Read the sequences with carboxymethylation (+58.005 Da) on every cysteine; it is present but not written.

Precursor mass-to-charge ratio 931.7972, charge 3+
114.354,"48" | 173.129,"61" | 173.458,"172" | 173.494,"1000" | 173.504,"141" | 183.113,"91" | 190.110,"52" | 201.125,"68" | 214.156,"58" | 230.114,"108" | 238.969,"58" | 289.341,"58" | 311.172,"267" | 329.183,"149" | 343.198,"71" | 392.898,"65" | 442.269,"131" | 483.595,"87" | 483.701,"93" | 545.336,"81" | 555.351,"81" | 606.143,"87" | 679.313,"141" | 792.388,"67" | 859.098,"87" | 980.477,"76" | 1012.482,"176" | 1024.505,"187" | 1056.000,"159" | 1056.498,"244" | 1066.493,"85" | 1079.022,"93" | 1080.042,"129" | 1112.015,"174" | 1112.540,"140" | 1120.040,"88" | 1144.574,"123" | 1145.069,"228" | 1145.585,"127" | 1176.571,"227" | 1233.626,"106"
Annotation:
679.31: y5
792.39: y6 +I
1066.49: y8 +CL
1012.48: y16^2
1056.00: y17^2 +S
1120.04: y18^2 +Q
1176.57: y19^2 +L
201.13: b2 +VT
329.18: b3 +Q
442.27: b4 +I
555.35: b5 +L
980.48: y16-64^2
1144.57: y19-64^2
183.11: b2-18
311.17: b3-18
173.13: a2
343.20: TQI internal
1056.50: y17^2 isotope
1145.07: y19-64^2 isotope
Best match: VTQILQSPAFREDLECLIQEQM[Oxidation]K (prob. 0.90)
Modifications: oxidation on M22 | Chemical formula: C120H197N31O41S2 | Calculated mass: 2792.3725 Da | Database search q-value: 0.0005 | Protein match: Gamma-adducin (ADD3, Q9UEY8) | Residues: 58-80

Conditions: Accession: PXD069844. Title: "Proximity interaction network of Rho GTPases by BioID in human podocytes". The sample comes from Homo sapiens. Doxycycline-induced BirA-Rho GTPase, 50 uM biotin 16 h, RIPA lysis, streptavidin pulldown, gel stacking band, trypsin digestion, nanoLC 3 h gradient, Orbitrap Fusion HCD, Mascot search. Sample details: material: immortalized podocytes, streptavidin pulldown; treatment: BioID bait Rac1; genotype: nucleotide-free mutant. Cleavage enzyme: trypsin. Measured on Orbitrap Fusion.